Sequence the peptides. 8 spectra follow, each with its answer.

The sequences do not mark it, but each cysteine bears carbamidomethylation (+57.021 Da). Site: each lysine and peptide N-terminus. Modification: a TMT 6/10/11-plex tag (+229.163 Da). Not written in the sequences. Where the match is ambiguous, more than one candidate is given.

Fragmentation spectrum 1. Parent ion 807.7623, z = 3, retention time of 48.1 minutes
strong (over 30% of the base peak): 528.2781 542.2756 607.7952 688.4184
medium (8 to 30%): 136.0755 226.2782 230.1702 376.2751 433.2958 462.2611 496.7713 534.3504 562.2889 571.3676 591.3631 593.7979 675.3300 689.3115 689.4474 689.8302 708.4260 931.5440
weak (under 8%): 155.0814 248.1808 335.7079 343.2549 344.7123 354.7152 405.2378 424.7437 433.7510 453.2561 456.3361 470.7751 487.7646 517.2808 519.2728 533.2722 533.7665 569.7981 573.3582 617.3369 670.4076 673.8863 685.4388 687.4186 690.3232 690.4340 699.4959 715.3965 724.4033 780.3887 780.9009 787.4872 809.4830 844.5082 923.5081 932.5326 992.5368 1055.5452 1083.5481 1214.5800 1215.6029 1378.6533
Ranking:
1) LLDHTGGCMYISGVPGTGK - firm, 99%
Matched peaks: y1 at 376.2751, y2 at 433.2958, y3 at 534.3504, y4 at 591.3631, y5 at 688.4184, y5 2+ at 344.7123, y6 at 787.4872, y7 at 844.5082, y8 at 931.5440, b1 at 343.2549, b2 at 456.3361, b3 at 571.3676, b4 at 708.4260, b4 2+ at 354.7152, b5 at 809.4830, b5 2+ at 405.2378, b6 2+ at 433.7510, b7 at 923.5081, b7 2+ at 462.2611, b8 at 1083.5481, b8 2+ at 542.2756, b9 at 1214.5800, b9 2+ at 607.7952, y4-H2O at 573.3582, y5-H2O at 670.4076, y5-H2O 2+ at 335.7079, b6-H2O 2+ at 424.7437, b7-H2O 2+ at 453.2561, b8-H2O 2+ at 533.2722, b12-H2O 2+ at 780.3887, a8 at 1055.5452, internal PG at 155.0814, imm(Y) at 136.0755, tag ion at 230.1702

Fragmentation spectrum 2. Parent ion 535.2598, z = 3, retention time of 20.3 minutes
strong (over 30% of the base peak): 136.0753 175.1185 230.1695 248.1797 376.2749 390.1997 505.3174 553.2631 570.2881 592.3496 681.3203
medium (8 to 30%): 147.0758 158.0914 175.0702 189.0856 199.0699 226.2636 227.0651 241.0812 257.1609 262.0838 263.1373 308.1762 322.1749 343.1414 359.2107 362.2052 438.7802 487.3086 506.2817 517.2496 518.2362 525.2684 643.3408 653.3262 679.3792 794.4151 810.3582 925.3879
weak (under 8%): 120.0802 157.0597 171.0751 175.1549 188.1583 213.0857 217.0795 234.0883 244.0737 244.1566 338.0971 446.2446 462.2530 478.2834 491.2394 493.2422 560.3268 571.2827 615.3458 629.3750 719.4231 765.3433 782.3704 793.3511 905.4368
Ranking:
1) CYQEDSSEK - firm, 99%
Matched peaks: y1 at 376.2749, y2 at 505.3174, y3 at 592.3496, y4 at 679.3792, y5 at 794.4151, b1 at 390.1997, b2 at 553.2631, b3 at 681.3203, b4 at 810.3582, b5 at 925.3879, y2-H2O at 487.3086, y2-H2O 2+ at 244.1566, y6-H2O at 905.4368, y7-H2O 2+ at 517.2496, a1 at 362.2052, a2 at 525.2684, a3 at 653.3262, a4 at 782.3704, internal SS-CO at 147.0758, internal SS-H2O at 157.0597, internal SS at 175.0702, internal SE-CO at 189.0856, internal SE-H2O at 199.0699, internal SE at 217.0795, imm(Y) at 136.0753, tag ion at 230.1695

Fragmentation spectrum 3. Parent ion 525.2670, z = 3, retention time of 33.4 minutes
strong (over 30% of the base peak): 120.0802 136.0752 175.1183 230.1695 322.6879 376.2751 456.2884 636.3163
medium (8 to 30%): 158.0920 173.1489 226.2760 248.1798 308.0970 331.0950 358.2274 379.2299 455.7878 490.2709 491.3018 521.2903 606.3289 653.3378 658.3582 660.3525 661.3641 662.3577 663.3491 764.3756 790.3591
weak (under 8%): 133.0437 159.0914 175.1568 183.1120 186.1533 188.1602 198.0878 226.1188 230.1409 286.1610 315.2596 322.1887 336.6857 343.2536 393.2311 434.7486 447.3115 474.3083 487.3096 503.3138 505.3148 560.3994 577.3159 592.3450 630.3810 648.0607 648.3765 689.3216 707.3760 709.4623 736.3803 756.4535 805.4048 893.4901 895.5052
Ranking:
1) QYDQFGDDK - firm, 99%
Matched peaks: y1 at 376.2751, y2 at 491.3018, y3 at 606.3289, y4 at 663.3491, b1 at 358.2274, b2 at 521.2903, b3 at 636.3163, b4 at 764.3756, a4 at 736.3803, imm(F) at 120.0802, imm(Y) at 136.0752, tag ion at 230.1695

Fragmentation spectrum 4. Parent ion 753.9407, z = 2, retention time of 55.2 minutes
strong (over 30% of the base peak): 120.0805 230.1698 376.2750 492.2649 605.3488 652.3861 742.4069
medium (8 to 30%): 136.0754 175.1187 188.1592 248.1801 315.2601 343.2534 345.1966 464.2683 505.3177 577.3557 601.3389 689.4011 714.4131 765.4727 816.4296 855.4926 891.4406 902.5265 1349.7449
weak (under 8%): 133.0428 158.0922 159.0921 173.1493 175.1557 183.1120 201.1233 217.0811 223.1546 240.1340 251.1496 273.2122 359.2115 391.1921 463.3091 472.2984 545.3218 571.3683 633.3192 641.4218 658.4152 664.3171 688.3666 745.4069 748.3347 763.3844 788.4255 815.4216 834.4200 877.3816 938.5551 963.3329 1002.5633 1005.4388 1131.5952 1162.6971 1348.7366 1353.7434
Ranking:
1) DFLHLFEK - firm, 99%
Matched peaks: y1 at 376.2750, y2 at 505.3177, y3 at 652.3861, y4 at 765.4727, y5 at 902.5265, b1 at 345.1966, b2 at 492.2649, b3 at 605.3488, b4 at 742.4069, b5 at 855.4926, b6 at 1002.5633, b7 at 1131.5952, a2 at 464.2683, a3 at 577.3557, a4 at 714.4131, internal LH-CO at 223.1546, internal LH at 251.1496, imm(F) at 120.0805, tag ion at 230.1698

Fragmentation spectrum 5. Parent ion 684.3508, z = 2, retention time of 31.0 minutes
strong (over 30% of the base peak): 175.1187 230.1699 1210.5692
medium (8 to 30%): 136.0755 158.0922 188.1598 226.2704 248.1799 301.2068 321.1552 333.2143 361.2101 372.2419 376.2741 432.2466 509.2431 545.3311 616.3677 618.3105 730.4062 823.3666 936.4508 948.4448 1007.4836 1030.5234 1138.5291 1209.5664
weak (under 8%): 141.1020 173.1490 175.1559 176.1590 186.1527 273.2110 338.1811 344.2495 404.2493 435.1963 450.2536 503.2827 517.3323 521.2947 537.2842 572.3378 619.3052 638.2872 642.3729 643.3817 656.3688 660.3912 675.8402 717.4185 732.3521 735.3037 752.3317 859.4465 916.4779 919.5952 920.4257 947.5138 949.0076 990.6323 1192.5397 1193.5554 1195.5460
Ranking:
1) MALANEGNYR - firm, 99%
Matched peaks: y1 at 175.1187, y2 at 338.1811, y4 at 509.2431, y5 at 638.2872, y6 at 752.3317, y7 at 823.3666, y8 at 936.4508, y9 at 1007.4836, b1 at 361.2101, b2 at 432.2466, b3 at 545.3311, b4 at 616.3677, b5 at 730.4062, b6 at 859.4465, b7 at 916.4779, b8 at 1030.5234, y1-NH3 at 158.0922, y2-NH3 at 321.1552, y3-NH3 at 435.1963, y6-NH3 at 735.3037, a1 at 333.2143, a2 at 404.2493, a3 at 517.3323, prec-NH3 2+ at 675.8402, imm(Y) at 136.0755, tag ion at 230.1699

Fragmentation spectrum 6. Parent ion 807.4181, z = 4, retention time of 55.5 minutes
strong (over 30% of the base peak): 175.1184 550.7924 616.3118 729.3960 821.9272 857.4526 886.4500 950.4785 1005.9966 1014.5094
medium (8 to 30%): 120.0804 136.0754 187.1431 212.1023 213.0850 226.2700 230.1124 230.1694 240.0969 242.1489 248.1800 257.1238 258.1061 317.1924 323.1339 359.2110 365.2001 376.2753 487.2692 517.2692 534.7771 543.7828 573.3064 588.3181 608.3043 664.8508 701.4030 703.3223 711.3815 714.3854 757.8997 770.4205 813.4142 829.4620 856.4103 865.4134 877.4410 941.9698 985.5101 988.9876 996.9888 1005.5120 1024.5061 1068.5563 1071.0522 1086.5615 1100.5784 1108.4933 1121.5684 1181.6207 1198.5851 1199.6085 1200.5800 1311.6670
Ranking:
1) EQELQQTLQQEQSVLDQLRGEAEAAR - firm, 99%
Matched peaks: y1 at 175.1184, y3 at 317.1924, y5 at 517.2692, y10 at 1100.5784, y10 2+ at 550.7924, y11 2+ at 608.3043, y12 2+ at 664.8508, y13 2+ at 714.3854, y14 2+ at 757.8997, y15 2+ at 821.9272, y16 2+ at 886.4500, y17 2+ at 950.4785, y18 2+ at 1014.5094, y19 2+ at 1071.0522, y20 2+ at 1121.5684, b1 at 359.2110, b2 at 487.2692, b3 at 616.3118, b4 at 729.3960, b5 at 857.4526, b6 at 985.5101, b7 at 1086.5615, y11-NH3 at 1198.5851, y12-NH3 at 1311.6670, y15-NH3 2+ at 813.4142, y16-H2O 2+ at 877.4410, y17-NH3 2+ at 941.9698, y18-H2O 2+ at 1005.5120, y18-NH3 2+ at 1005.9966, b4-H2O at 711.3815, b7-H2O at 1068.5563, b8-H2O at 1181.6207, a3 at 588.3181, a4 at 701.4030, a5 at 829.4620, internal QT-H2O at 212.1023, internal QT at 230.1124, internal QE-H2O at 240.0969, internal LQ at 242.1489, internal QQ at 257.1238, internal QE at 258.1061, tag ion at 230.1694

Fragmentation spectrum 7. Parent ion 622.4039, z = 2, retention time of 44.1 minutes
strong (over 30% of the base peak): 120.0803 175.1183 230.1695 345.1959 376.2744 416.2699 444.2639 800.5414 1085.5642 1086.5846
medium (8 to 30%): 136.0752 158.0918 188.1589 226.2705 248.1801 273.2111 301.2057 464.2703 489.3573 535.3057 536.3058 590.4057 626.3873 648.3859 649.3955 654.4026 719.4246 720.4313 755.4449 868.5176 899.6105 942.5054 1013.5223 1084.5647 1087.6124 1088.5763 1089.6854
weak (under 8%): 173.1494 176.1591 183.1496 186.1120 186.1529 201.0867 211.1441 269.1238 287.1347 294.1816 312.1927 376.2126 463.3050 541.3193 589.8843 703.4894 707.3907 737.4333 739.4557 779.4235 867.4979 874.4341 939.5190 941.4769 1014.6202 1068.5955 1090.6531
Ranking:
1) DVPLTIK - firm, 99%
Matched peaks: y1 at 376.2744, y2 at 489.3573, y3 at 590.4057, y4 at 703.4894, y5 at 800.5414, y6 at 899.6105, b1 at 345.1959, b2 at 444.2639, b3 at 541.3193, b4 at 654.4026, b5 at 755.4449, b5-H2O at 737.4333, a2 at 416.2699, internal PLT-H2O at 294.1816, internal PLT at 312.1927, tag ion at 230.1695

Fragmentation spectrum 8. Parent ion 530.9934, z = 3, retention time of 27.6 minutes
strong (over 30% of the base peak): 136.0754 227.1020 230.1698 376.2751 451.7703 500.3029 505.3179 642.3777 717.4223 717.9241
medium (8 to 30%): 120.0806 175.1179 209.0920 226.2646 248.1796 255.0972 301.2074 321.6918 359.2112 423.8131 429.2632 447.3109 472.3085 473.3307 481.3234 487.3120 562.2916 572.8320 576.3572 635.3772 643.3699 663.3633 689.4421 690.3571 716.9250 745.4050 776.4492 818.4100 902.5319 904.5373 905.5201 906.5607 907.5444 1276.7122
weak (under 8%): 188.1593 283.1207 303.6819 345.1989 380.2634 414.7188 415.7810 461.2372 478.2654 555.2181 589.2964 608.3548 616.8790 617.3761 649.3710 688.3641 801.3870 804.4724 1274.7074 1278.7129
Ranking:
1) EKADIEAK - firm, 99%
Matched peaks: y1 at 376.2751, y2 at 447.3109, y3 at 576.3572, y4 at 689.4421, y5 at 804.4724, y7 2+ at 616.8790, b1 at 359.2112, b4 at 902.5319, b4 2+ at 451.7703, b6 2+ at 572.8320, b7 2+ at 608.3548, tag ion at 230.1698, y7 2+ isotope at 617.3761

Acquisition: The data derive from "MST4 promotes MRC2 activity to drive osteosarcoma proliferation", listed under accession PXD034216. Species of origin: Homo sapiens. Cell pellets lysed in SDT buffer, FASP trypsin digestion, TMT 6-plex labelling, high-pH reverse-phase fractionation, nanoLC C18 separation, Orbitrap data-dependent top10 HCD acquisition in positive mode. Conditions of this sample: strain: SaOS-2; material: osteosarcoma cells; tmt mix: MST4 overexpression and empty vector control, three replicates each. Protein cleavage by trypsin. Instrument: Orbitrap Fusion; fragmentation: HCD.